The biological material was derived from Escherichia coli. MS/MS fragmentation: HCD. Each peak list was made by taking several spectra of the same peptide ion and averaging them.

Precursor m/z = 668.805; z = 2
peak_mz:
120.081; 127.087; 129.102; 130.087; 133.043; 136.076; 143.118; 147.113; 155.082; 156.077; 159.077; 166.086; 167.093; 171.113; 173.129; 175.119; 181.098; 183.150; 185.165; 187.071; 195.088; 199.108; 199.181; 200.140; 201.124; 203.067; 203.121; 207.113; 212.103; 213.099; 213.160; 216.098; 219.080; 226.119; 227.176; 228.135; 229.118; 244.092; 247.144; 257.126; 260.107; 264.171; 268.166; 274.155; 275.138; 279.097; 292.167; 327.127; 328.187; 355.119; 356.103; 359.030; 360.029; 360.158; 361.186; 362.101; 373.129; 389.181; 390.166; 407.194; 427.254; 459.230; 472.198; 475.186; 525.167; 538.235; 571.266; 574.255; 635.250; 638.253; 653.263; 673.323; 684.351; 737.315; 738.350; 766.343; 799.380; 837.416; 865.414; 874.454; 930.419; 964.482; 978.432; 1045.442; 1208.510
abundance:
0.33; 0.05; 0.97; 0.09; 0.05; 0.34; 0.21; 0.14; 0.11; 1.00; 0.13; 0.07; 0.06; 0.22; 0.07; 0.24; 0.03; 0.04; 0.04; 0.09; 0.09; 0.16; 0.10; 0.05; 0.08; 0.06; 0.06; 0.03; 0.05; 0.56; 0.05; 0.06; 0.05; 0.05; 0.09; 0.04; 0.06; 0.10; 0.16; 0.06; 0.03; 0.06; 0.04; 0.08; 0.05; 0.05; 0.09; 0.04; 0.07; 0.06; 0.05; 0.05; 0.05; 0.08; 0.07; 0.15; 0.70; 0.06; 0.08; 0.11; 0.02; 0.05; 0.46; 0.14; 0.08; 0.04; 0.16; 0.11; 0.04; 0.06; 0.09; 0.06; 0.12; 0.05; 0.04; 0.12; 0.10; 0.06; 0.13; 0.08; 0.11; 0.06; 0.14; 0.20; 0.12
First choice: KYDMDLVVC(+57.02)GH (0.99)
Modifications: carbamidomethylation on C9
Source protein: Universal stress protein A (uspA, P0AED0)
Organism: Escherichia coli
Order not fixed by the main ion series: none
Ion assignments: 156.077 [y1] | 373.129 [y3] | 213.099 [y2] | 472.198 [y4] | 136.076 [imm. Y] | 1045.442 [y9] | 571.266 [y5] | 362.101 [int(DMD)] | 475.186 [int(DMDL)] | 865.414 [b7] | 1208.510 [y10] | 684.351 [y6] | 766.343 [b6] | 930.419 [y8] | 407.194 [b3] | 799.380 [y7] | 195.088 [y2-H2O] | 653.263 [b5] | 292.167 [b2] | 390.166 [b3-NH3] | 274.155 [b2-H2O] | 360.158 [int(MDL)] | 525.167 [int(YDMD)] | 201.124 [int(DL-CO)] | 328.187 [int(DLV)] | 964.482 [b8] | 837.416 [a7] | 389.181 [b3-H2O] | 264.171 [a2] | 229.118 [int(DL)] | 355.119 [y3-H2O] | 275.138 [b2-NH3] | 279.097 [int(YD)] | 213.160 [int(LV)] | 459.230 [int(MDLV)] | 133.043 [imm. C(cam)] | 538.235 [b4] | 635.250 [b5-H2O] | 185.165 [int(LV-CO)] | 738.350 [a6] | 260.107 [int(VC(+57.02))] | 427.254 [int(DLVV)]